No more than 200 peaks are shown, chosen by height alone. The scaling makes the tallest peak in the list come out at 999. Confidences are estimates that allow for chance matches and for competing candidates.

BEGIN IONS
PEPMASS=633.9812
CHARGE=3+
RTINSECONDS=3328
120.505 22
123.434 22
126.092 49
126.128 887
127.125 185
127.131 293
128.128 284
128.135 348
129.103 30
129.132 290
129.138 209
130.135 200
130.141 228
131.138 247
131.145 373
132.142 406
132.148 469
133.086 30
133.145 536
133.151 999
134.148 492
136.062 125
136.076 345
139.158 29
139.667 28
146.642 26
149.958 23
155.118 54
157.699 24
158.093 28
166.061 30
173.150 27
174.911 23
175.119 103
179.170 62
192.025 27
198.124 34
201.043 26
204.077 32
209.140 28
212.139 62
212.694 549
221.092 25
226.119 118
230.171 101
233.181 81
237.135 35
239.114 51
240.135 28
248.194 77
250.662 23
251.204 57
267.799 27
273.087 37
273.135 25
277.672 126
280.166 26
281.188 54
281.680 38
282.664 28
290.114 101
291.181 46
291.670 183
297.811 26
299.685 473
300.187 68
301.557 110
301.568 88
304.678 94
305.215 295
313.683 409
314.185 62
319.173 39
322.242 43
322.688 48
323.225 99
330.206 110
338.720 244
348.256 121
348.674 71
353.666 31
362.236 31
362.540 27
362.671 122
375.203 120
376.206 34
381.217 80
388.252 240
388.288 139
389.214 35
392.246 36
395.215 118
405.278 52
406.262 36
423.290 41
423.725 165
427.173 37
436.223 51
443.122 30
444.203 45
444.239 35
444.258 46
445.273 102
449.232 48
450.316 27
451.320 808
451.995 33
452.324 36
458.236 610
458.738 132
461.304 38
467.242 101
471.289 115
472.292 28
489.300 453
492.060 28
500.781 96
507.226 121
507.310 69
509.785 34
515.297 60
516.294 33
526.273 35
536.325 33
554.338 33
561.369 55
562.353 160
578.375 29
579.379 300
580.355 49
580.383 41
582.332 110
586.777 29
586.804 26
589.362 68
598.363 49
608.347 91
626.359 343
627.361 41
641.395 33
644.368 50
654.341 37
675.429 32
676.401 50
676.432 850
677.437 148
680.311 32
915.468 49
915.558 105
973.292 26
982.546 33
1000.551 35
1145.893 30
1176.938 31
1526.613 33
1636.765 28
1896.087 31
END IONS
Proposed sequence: (tmtpro)-TT(ph)HYGS(ph)LPQK(tmtpro)
Certainty: probable
Also possible: (tmtpro)-T(ph)THYGS(ph)LPQK(tmtpro) [outside chance]
Same sequence; the site is what is uncertain.
Chemical formula: C66[13C]14H130N16[15N]4O28P2; Calculated monoisotopic mass: 1898.9190 Da; Share of listed intensity explained: 62%; Protein: Myelin basic protein (Mbp, P04370)
Peak annotations for the first candidate: 133.151 reporter, 126.128 reporter, 676.432 y3, 451.320 y1, 133.145 reporter, 134.148 reporter, 132.148 reporter, 489.300 b2-H3PO4, 313.683 b3-H3PO4++, 132.142 reporter, 131.145 reporter, 128.135 reporter, 136.076 Y immonium, 626.359 b3-H3PO4, 579.379 y2, 305.215 intact tag, 127.131 reporter, 129.132 reporter, 128.128 reporter, 131.138 reporter, 338.720 y3++, 130.141 reporter, 129.138 reporter, 130.135 reporter, 127.125 reporter, 423.725 b5-H3PO4++, 562.353 y2-NH3, 677.437 y3 M+1, 362.671 b3++, 507.226 b6-H3PO4++, 226.119 internal PQ, 395.215 b4-H3PO4++, 330.206 y3-NH3++, 915.558 y6-H3PO4, 608.347 y8-H3PO4++, 314.185 b3-H3PO4++ M+1, 561.369 y2-H2O, 444.203 b4++, 580.383 y2 M+1, 627.361 b3-H3PO4 M+1, 281.680 y2-NH3++, 406.262 b1, 452.324 y1 M+1, 198.124 internal PQ-CO, 353.666 b3-H2O++, 221.092 internal YG

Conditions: The biological material was derived from Mus musculus. Brain proteome and phosphoproteome of APP knock-in (NL-G-F) mice were profiled with TMT labelling and compared with wild type controls to understand molecular changes in amyloid pathology. Experimental condition: material: brain. The sample was digested using trypsin. The spectra come from Q Exactive HF, and fragmentation was by HCD.